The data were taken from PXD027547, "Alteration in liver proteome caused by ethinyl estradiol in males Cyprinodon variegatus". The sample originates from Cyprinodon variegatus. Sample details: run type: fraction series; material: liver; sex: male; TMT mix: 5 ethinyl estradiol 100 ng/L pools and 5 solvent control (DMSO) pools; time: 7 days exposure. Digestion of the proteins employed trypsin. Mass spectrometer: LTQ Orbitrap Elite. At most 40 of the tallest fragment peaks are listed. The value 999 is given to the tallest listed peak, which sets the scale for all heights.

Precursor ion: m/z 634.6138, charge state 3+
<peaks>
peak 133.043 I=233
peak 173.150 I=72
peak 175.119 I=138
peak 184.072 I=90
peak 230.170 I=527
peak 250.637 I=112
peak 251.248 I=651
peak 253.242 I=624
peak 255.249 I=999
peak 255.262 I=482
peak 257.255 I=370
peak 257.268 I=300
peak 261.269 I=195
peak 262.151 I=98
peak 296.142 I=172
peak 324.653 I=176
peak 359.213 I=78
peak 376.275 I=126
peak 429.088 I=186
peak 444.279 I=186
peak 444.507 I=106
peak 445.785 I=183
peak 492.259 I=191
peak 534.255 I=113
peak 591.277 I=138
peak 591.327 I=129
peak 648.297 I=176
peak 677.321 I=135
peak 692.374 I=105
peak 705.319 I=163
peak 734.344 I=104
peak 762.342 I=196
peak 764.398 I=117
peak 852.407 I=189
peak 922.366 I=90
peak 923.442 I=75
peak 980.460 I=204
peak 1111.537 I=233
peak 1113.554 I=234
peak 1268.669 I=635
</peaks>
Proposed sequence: [+229.1629]-SGC[+57.0215]GGGGC[+57.0215]GAC[+57.0215]TVMVSR
Estimated probability: 0.99
Alternative assignments: -
Calculated mass: 1900.8215 Da
Intensity explained: 32%
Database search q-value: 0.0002
Measured neutral mass: 1900.820 Da
Peak labels: 175.12 y1+; 262.15 y2+; 492.26 y4+; 591.33 y5+; 692.37 y6+; 852.41 y7+; 923.44 y8+; 980.46 y9+; 534.26 b3+; 591.28 b4+; 648.30 b5+; 705.32 b6+; 762.34 b7+; 922.37 b8+; 677.32 a6+; 734.34 a7+; 133.04 immonium C(cam); 230.17 whole tag